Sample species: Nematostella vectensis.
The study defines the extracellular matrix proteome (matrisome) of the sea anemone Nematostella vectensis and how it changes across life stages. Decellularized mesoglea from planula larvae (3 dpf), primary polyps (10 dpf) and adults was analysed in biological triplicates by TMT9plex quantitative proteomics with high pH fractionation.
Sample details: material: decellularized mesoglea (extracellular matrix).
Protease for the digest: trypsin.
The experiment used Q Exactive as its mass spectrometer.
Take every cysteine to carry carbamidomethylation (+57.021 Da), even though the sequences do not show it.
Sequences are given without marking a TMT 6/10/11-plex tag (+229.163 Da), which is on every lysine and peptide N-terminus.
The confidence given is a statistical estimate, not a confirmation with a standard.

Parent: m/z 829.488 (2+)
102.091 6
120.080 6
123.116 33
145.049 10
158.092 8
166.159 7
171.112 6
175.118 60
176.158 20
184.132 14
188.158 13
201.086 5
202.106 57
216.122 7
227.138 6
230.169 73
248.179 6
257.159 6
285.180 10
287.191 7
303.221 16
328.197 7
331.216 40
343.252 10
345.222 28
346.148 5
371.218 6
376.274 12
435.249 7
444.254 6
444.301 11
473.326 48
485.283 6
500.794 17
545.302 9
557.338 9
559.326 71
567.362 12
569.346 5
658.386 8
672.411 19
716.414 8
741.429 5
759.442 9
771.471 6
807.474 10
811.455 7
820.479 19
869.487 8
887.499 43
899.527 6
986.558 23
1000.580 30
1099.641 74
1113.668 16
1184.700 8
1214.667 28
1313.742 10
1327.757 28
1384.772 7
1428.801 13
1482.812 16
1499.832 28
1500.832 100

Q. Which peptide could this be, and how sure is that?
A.
- TIDISQLLAEAVR | almost certain

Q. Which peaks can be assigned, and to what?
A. 158.092 y1-NH3, 171.112 int(AV), 175.118 y1, 201.086 int(AE), 230.169 cleaved tag, 257.159 y2-NH3, 303.221 a1, 328.197 y3-NH3, 331.216 b1, 345.222 y3, 444.301 b2, 545.302 y5, 559.326 b3, 658.386 y6, 672.411 b4, 741.429 b5-H2O, 759.442 b5, 771.471 y7, 820.479 p-H2O^2, 869.487 b6-H2O, 887.499 b6, 899.527 y8, 986.558 y9, 1000.580 b7, 1099.641 y10, 1113.668 b8, 1184.700 b9, 1214.667 y11, 1313.742 b10, 1327.757 y12, 1384.772 b11